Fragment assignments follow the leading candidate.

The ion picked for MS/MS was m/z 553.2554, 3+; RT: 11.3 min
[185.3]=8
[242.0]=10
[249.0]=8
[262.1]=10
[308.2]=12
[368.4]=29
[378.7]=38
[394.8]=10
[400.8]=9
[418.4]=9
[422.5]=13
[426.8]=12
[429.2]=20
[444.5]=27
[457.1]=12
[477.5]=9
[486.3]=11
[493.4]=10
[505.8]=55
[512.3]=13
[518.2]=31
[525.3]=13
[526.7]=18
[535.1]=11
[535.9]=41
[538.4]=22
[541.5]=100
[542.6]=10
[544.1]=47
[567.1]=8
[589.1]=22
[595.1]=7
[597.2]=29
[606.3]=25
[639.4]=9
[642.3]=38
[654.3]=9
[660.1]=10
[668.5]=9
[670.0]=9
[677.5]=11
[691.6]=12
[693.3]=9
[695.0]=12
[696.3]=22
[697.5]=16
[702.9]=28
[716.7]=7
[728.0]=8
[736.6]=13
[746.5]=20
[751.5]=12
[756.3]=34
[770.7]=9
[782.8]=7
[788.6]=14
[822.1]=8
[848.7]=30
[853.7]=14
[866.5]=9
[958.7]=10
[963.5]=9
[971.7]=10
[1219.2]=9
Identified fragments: 429.2 -> y4 | 544.1 -> y5 | 756.3 -> y7 | 378.7 -> y7^2 | 486.3 -> y9^2 | 670.0 -> y13^2 | 249.0 -> b2 | 394.8 -> b8^2 | 642.3 -> y6-NH3 | 606.3 -> b12-H2O^2
Match: TM(ox)AAQPATNPDDPNAK
Estimated probability: 0.70
Not ruled out: none

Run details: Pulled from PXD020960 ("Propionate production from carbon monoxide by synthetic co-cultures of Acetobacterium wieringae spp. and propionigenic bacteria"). The study's record names Acetobacterium wieringae and Anaerotignum neopropionicum DSM 3847. Recorded for this sample: strain: Acetobacterium wieringae strain JM + Anaerotignum neopropionicum DSM 3847; material: cell pellet; treatment: carbon monoxide with 20 mM acetate; medium: basal medium with 1 mM formate, 0.1 g/L yeast extract, 20 mM acetate, CO/N2/CO2 (50:30:20) headspace; time: day 15; extract: SDS lysate, in-gel trypsin digest; fraction: gel slice 3. Protease: trypsin. Fragment spectra were generated by CID and measured on LTQ Orbitrap. Fragments were measured at unit resolution, so match them within 0.5 m/z.